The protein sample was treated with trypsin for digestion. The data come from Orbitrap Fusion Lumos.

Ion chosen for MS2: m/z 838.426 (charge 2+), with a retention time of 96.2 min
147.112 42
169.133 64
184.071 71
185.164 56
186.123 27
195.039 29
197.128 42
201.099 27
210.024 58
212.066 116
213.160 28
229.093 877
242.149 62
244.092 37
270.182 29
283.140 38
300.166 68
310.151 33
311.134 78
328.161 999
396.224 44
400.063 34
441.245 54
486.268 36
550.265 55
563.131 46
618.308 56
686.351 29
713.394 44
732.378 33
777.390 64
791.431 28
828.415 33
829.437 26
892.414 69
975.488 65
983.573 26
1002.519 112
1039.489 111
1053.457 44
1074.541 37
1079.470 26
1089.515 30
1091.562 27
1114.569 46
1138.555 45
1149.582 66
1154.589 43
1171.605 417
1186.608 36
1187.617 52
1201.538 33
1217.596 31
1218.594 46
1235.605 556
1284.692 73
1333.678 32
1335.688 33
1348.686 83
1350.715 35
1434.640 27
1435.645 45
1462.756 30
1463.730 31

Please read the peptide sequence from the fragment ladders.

The neutral mass is 1674.837 Da for the 2+ precursor at m/z 838.426.

Start at 19.018 (water plus a proton) and follow the y series from the C-terminus:
y1 147.112: +128.094 = K
y(n) 550.265: +403.153 = an open gap
y(n) 777.390: +227.125 = tentatively A + R, or L/I + N, or Q + V, order unknown
y(n) 892.414: +115.024 = D
y(n) 1039.489: +147.075 = F
y(n) 1138.555: +99.066 = V
y(n) 1235.605: +97.050 = P
y(n) 1348.686: +113.081 = L/I
Delta mass, final y ion to intact peptide (MH+): 327.16 = an open gap

b series (read from the N-terminus; start 1.007, a proton):
b2 229.093: +228.086 = tentatively M + P, or N + N, order unknown
b3 328.161: +99.068 = V
b4 441.245: +113.084 = L/I

These steps get as far as <228.086>VLPVFD<227.125><403.153>K, leaving the gaps open. Each L may be isoleucine.

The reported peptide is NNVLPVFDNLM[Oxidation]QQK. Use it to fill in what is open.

228.086 = NN (calculated 228.086)
227.125 = NL (calculated 227.127)
403.153 = M[Oxidation]QQ (calculated 403.153)
Whole peptide: calculated 1674.840 Da, measured 1674.837.

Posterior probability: 99%
Interpreted peaks: b3 at 328.161 | b2 at 229.093 | y10 at 1235.605 | y10-CH4SO at 1171.605 | b2-NH3 at 212.066 | y8 at 1039.489 | y11 at 1348.686 | b3-NH3 at 311.134 | y11-CH4SO at 1284.692 | y7 at 892.414 | a3 at 300.166 | y8-CH4SO at 975.488 | y6 at 777.390 | internal-PV-CO at 169.133 | internal-VL-CO at 185.164 | y10(2+) at 618.308 | y4 at 550.265 | b4 at 441.245 | y10-H2O isotope at 1218.594 | y9 at 1138.555 | y6-CH4SO at 713.394 | y1 at 147.112 | internal-PV at 197.128 | y4-CH4SO at 486.268 | b3-H2O at 310.151 | y7-CH4SO at 828.415 | y10-H2O at 1217.596 | internal-PVFDNL at 686.351 | internal-VL at 213.160 | a2 at 201.099